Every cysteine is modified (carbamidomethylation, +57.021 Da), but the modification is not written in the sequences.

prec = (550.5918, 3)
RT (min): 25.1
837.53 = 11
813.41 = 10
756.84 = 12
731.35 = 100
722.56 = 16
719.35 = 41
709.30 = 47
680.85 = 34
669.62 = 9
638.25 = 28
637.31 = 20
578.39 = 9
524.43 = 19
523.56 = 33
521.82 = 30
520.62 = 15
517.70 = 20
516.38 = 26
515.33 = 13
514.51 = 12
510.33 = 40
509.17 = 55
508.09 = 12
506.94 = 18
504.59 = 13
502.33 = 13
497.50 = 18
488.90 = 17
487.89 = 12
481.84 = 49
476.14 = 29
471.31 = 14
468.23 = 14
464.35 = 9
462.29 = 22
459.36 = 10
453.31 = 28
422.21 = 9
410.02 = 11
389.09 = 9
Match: TSTSLHSVQAESCSR
Est. probability: 99%
Mods: only the fixed ones
Formula: C64H108N22O27S
Theoretical neutral mass: 1648.7475 Da
Error: +3.7 ppm
Explained intensity: 41%
Bond coverage: 8 of 14
Source protein: Transient receptor potential cation channel subfamily M member 7 (Trpm7, Q923J1)
Location: 1485-1499
Stretches of unproven order: T1-S2, L5-V8, C13-R15
Assigned peaks: 422.21: y3; 462.29: b9-H2O++ or a5; 471.31: b9++; 506.94: b10++; 509.17: y4; 637.31: y11++; 638.25: y5; 680.85: y12++; 709.30: y6; 731.35: y13++; 813.41: b8; 837.53: y7

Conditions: The study's record names Mus musculus and Rattus norvegicus. Sample conditions: material: brain membrane fraction; treatment: affinity purification with anti-CAC1E; method: Orbitrap Elite, CID top10. The digest was prepared with trypsin. Peptides were fragmented with CID. Fragment tolerance: 0.5 m/z.